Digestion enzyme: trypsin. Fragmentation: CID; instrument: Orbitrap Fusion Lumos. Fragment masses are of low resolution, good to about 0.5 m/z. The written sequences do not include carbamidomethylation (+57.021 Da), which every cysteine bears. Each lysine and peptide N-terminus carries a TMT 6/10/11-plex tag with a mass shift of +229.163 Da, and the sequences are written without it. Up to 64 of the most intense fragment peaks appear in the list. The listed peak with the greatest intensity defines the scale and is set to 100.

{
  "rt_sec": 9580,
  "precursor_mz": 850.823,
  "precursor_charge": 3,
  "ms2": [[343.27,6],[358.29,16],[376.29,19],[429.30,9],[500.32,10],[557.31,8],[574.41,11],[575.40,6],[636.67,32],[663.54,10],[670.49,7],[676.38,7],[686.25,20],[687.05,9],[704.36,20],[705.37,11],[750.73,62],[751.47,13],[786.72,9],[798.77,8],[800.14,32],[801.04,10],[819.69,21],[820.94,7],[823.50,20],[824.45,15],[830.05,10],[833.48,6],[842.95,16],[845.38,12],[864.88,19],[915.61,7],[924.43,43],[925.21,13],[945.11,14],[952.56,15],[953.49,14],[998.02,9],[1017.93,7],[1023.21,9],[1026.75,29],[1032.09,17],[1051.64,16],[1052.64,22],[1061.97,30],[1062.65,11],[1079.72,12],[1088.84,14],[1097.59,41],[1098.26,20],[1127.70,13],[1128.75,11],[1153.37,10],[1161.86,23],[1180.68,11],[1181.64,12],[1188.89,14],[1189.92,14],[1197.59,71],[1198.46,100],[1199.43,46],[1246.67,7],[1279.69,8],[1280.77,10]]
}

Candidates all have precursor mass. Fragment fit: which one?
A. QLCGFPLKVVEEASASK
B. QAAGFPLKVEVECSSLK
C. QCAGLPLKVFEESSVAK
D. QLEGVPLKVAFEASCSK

Selected: B, QAAGFPLKVEVECSSLK.

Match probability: 99%
Interpreted peaks: 750.73 (b10++) | 924.43 (y12++) | 1097.59 (y16++) | 636.67 (b8++) | 800.14 (b11++) | 1061.97 (y15++) | 704.36 (b5) | 686.25 (b9++) | 823.50 (y5) | 376.29 (y1) | 864.88 (b12++) | 1051.64 (y7) | 358.29 (b1) | 952.56 (y6) | 705.37 (b5 M+1) | 1180.68 (y8) | 500.32 (b3) | 663.54 (y4) | 429.30 (b2) | 1279.69 (y9) | 557.31 (b4) | 676.38 (a5)